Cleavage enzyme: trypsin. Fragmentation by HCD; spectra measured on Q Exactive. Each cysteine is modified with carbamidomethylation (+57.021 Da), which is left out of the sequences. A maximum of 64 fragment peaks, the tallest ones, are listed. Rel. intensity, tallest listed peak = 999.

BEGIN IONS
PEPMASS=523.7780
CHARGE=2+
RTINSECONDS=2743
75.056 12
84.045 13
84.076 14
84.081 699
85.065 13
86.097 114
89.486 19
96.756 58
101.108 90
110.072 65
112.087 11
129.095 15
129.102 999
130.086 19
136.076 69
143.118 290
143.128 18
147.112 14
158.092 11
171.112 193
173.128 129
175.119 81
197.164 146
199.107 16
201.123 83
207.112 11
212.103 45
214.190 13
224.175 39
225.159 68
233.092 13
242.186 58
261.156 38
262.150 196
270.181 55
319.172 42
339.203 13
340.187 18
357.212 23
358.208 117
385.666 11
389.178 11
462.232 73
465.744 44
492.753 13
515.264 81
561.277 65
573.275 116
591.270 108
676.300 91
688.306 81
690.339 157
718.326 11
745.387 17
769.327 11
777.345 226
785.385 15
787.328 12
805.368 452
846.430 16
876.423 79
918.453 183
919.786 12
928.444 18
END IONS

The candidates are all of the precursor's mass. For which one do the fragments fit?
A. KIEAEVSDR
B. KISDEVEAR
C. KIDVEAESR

Candidate C. Matches (b and y ions) = 4 for A, 5 for B and 9 for C.

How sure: confident, 99%
Annotation: immonium E-H2O at 84.05 | immonium K-NH3 at 84.08 | immonium L/I at 86.10 | a1 at 101.11 | immonium R-NH3 at 112.09 | y1-NH3 at 158.09 | y1 at 175.12 | a2 at 214.19 | b2-H2O at 224.18 | b2-NH3 at 225.16 | b2 at 242.19 | y2 at 262.15 | b3-H2O at 339.20 | b3-NH3 at 340.19 | b3 at 357.21 | y4 at 462.23 | p-NH3++ at 515.26 | y5 at 591.27 | y6 at 690.34 | y7 at 805.37 | y8 at 918.45
Apparently also in the isolation window: GIVTDNQGSR, charge 2, m/z 523.76; its peaks: b2 at 171.11 | b3 at 270.18 | y3 at 319.17 | y5 at 561.28 | y6 at 676.30 | y7 at 777.35